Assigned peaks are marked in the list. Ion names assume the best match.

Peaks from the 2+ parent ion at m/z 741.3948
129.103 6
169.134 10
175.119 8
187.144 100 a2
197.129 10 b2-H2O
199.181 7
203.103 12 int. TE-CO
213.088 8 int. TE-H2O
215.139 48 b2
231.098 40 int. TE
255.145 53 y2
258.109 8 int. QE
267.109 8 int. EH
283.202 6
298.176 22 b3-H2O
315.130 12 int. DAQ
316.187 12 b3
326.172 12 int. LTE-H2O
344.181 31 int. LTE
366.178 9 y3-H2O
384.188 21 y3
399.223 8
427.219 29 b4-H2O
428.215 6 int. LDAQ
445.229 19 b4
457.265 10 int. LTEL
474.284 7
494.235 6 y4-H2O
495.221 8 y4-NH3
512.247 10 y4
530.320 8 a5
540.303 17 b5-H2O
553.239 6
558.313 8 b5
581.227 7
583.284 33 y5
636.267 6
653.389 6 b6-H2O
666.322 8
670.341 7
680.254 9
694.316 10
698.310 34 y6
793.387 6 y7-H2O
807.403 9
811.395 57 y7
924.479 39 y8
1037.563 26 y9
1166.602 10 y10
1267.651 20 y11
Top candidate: TLTELILDAQEHV (confidence 99%)
Monoisotopic mass: 1480.7773 Da
Error: -1.5 ppm
Explained intensity: 87%
Bonds covered: 10 of 12
From protein: Nucleolar transcription factor 1 (UBTF, P17480)
Species: Homo sapiens
Precursor neutral mass: 1480.775 Da

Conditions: Source species: Homo sapiens. Sample conditions: clinical group: histologically normal; time: adult; material: CD4+ T cells; extract: basic reversed-phase peptide fractionation; method: basic reversed-phase fractionation, LTQ Orbitrap Elite; fraction: 07. Fragmentation was carried out by HCD.